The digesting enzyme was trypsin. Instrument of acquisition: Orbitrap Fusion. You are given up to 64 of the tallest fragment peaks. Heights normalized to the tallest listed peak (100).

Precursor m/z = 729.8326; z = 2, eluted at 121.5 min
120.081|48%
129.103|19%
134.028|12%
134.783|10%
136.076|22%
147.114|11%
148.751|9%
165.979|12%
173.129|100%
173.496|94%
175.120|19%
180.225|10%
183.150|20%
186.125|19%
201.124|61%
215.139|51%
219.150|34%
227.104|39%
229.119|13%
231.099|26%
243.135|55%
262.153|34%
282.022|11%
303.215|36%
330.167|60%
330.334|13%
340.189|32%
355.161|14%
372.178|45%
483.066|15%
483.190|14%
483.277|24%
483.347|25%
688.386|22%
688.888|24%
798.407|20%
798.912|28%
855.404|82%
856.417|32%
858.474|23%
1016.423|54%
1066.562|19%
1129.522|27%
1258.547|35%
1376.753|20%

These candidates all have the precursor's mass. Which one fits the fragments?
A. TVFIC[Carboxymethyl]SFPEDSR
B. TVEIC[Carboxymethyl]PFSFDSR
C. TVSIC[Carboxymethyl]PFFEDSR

(B)
Matched ions (b and y): 4 for A, 7 for B and 4 for C.

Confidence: confident, 99%
Assignments: {"y1+": 175.120, "y2+": 262.153, "y7+": 855.404, "y8+": 1016.423, "y10+": 1258.547, "b2+": 201.124, "b3+": 330.167, "a2+": 173.129, "imm(F)": 120.081}